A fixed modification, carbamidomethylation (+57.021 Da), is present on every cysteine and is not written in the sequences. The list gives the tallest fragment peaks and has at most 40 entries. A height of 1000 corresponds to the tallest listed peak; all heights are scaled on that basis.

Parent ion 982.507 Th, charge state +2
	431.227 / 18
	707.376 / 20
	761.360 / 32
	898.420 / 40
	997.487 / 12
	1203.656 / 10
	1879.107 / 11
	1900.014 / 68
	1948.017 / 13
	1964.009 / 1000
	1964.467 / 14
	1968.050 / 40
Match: YPGIYLFLVHPNEM(+15.99)VR
Certainty: high, 90%
Other possibilities: none close
Modified residues: oxidation on M14
Bonds covered: 5 of 15
From protein: Probable helicase senataxin (Setx, A2AKX3)
Location: 153-168
Precursor neutral mass: 1962.999 Da
Marked peaks: 761.360 (y6), 898.420 (y7), 997.487 (y8), 431.227 (b4), 707.376 (b6), 1203.656 (b10), 1964.009 (parent)

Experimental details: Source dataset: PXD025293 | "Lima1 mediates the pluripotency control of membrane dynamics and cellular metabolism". organism=Mus musculus. Sample details: treatment: proximity-dependent biotinylation of Lima1 interactors; extract: anti-biotin antibody enrichment of biotinylated peptides. Proteolytic enzyme: trypsin. The experiment used timsTOF Pro as its mass spectrometer. Processing: isotope clusters collapsed and converted to charge 1; other peaks left as measured.